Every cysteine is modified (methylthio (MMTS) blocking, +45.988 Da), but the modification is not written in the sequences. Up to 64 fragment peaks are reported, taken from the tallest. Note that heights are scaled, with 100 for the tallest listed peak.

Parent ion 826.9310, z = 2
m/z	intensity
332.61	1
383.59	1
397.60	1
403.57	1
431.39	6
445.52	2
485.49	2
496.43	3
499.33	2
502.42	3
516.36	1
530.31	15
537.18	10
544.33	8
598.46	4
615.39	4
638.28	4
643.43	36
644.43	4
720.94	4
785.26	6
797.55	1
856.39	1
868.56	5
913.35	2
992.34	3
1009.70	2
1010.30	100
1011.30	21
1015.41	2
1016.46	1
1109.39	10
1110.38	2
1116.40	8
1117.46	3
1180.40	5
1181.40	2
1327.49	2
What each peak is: 537.18 is y5 | 638.28 is y6 +T | 785.26 is y7 +F | 1010.30 is y10 +PGA | 1109.39 is y11 +V | 1180.40 is y12 +A | 720.94 is y14++ +LF | 544.33 is b5 | 643.43 is b6 +V | 868.56 is b9 +PGA | 1015.41 is b10 +F | 1116.40 is b11 +T | 992.34 is y10-H2O | 615.39 is a6 | 644.43 is b6 M+1 | 1011.30 is y10 M+1 | 1016.46 is b10 M+1 | 1110.38 is y11 M+1 | 1117.46 is b11 M+1 | 1181.40 is y12 M+1
First choice: IVLFAVPGAFTPGCSK
Confidence: near certain
Modified residues: only the fixed ones; Formula: C77H121N17O19S2; Theoretical neutral mass: 1651.8466 Da; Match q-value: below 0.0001; Source protein: Peroxiredoxin-5 (BEMITA_LOCUS13945, A0A9P0AQ96); Species: Bemisia tabaci; Neutral mass: 1651.847 Da; Stretches of unproven order: I1-V2, L3-F4, P7-A9, P12-K16

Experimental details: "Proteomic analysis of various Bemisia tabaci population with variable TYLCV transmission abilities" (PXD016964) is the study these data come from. Sample source (organism): Bemisia tabaci. Sample details: material: whole adult insects; medium: cotton seedlings. The proteins were cleaved with trypsin. Run on LTQ Orbitrap Velos. Fragment masses are of low resolution, good to about 0.5 m/z.